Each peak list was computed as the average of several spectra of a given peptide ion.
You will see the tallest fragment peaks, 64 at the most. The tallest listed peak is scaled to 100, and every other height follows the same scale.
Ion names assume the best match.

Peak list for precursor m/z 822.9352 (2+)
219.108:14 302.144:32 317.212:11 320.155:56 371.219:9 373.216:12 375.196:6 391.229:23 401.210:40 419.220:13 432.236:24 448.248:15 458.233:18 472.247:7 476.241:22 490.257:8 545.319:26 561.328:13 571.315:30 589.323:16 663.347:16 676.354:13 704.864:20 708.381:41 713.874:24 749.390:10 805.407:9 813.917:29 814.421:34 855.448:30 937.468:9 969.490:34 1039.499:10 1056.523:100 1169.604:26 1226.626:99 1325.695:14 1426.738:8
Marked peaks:
317.21,y3 +VAK
432.24,y4 +D
545.32,y5 +L
708.38,y6 +Y
855.45,y7 +F
969.49,y8 +N
1056.52,y9 +S
1169.60,y10 +L
1226.63,y11 +G
1325.70,y12 +V
663.35,y12++
1426.74,y13 +T
713.87,y13++
749.39,y14++ +A
219.11,b2 +FA
320.16,b3 +T
419.22,b4 +V
476.24,b5 +G
589.32,b6 +L
676.35,b7 +S
937.47,b9 +NF
1039.50,y9-NH3
704.86,y13-H2O++
302.14,b3-H2O
401.21,b4-H2O
458.23,b5-H2O
571.32,b6-H2O
391.23,a4
448.25,a5
561.33,a6
813.92,precursor-H2O++
814.42,precursor-NH3++
371.22,int TVGL
Top hit: FATVGLSNFYLDVAK, confident, 99%
Mods: none
Share of listed intensity explained: 95%
Bonds covered: 12 of 14
Order not fixed by the main ion series: V13-K15

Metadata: Species: Zea mays. The fragments were produced by CID.